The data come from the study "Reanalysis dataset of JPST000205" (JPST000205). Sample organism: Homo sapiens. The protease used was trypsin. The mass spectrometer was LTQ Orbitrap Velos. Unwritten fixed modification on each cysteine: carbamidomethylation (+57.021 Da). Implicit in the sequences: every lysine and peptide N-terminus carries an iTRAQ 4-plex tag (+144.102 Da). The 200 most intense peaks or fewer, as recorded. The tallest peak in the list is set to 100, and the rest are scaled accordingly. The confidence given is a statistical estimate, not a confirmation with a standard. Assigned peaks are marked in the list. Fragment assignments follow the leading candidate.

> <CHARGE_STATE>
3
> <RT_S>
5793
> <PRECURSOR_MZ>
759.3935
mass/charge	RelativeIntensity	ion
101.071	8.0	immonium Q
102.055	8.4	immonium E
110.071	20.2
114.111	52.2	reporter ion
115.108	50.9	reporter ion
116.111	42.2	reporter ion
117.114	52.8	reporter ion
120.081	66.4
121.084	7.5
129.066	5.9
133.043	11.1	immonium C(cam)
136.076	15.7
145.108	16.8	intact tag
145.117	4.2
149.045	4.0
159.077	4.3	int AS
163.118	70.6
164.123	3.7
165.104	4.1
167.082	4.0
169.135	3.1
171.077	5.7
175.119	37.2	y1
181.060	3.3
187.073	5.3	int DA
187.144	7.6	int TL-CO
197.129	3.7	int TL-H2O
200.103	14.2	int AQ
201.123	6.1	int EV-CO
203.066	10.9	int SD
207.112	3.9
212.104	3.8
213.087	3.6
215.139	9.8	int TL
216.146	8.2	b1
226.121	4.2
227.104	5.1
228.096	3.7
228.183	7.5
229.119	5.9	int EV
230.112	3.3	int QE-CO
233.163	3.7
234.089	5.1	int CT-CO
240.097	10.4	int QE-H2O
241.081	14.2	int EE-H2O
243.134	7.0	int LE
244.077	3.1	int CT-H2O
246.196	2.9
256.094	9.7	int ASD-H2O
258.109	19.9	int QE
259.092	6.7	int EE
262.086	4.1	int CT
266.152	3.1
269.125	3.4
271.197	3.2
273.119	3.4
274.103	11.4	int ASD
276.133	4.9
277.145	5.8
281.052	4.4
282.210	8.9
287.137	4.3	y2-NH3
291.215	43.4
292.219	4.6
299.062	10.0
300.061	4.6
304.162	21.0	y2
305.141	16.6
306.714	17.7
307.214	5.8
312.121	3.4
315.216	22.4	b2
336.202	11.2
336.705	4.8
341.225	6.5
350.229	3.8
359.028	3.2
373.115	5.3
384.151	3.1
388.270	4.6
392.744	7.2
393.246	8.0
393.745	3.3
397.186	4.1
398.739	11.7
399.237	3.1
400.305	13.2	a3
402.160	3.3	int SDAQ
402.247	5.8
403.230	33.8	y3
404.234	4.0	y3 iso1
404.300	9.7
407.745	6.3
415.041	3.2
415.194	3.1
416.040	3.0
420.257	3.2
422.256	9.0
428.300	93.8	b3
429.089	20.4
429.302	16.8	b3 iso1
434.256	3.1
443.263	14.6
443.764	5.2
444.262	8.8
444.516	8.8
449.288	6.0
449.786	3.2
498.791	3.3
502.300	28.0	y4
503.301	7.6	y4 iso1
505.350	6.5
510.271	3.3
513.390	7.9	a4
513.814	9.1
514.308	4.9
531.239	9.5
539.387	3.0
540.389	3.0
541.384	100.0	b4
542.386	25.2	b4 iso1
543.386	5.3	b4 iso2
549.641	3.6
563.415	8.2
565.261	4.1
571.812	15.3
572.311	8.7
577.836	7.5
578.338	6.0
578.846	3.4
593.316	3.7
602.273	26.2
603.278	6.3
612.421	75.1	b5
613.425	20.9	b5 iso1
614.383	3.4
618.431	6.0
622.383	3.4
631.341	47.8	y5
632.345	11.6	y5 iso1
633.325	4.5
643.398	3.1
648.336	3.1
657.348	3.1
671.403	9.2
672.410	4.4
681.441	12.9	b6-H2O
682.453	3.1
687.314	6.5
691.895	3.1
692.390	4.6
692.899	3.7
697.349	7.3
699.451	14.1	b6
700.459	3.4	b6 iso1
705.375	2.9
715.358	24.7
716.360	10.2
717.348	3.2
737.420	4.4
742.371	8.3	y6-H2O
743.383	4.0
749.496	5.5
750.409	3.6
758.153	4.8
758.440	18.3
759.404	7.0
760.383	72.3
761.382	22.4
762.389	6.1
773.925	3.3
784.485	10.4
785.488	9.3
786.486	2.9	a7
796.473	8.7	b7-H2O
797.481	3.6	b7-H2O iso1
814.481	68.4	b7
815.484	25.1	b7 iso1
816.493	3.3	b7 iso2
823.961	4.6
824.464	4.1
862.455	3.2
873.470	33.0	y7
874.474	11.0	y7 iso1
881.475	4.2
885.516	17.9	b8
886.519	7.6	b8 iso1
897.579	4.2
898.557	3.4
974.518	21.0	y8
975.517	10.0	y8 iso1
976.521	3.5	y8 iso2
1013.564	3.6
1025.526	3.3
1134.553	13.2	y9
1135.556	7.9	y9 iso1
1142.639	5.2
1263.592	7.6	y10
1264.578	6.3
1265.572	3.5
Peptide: AVLLASDAQECTLEEVVER
How sure: 99%
Monoisotopic mass: 2275.1488 Da
Explained intensity: 55%
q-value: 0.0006
Organism: Homo sapiens
Observed mass: 2275.159 Da